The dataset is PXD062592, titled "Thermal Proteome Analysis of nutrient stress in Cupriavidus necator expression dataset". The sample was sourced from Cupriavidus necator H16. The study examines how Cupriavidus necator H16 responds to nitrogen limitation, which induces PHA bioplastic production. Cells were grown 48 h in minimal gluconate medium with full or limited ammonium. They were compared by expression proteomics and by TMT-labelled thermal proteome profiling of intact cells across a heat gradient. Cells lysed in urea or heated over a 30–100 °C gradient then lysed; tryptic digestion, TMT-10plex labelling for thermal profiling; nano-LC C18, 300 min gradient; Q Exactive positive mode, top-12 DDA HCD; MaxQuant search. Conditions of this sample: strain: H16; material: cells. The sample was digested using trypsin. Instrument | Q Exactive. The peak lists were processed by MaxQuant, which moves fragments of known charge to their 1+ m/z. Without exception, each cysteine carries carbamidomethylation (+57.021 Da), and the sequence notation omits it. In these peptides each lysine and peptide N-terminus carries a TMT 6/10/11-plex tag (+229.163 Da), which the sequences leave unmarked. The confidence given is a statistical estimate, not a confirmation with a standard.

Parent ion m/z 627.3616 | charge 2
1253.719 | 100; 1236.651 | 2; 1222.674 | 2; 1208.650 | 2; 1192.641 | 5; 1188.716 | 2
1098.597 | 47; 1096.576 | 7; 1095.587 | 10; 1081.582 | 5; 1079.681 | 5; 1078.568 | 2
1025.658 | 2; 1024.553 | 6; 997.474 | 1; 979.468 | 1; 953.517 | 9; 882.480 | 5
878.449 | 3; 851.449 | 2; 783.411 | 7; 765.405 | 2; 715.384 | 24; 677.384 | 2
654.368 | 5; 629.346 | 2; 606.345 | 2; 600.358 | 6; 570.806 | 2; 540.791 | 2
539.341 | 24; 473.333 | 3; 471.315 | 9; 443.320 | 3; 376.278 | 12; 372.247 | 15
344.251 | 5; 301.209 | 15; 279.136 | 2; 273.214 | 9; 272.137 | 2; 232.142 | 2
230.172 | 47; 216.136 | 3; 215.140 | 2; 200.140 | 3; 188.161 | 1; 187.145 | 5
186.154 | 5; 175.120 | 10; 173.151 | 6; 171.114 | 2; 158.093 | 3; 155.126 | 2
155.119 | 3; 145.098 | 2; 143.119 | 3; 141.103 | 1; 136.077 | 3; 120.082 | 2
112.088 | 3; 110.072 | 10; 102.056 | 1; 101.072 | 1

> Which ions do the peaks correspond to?
102.06 imm. E, 136.08 imm. Y, 230.17 tag ion, 273.21 a1, 301.21 b1, 344.25 a2, 372.25 b2, 376.28 y1, 443.32 a3, 471.32 b3, 539.34 y2, 600.36 b4, 654.37 y3, 715.38 b5, 765.41 y4-18, 783.41 y4, 878.45 b6, 882.48 y5, 953.52 y6, 1253.72 precursor

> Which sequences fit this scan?
  AAVEDYK (confidence 0.99)

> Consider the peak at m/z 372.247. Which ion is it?
m/z 372.247 is due to b2, that is, the first 2 residues (AA), charge 1+.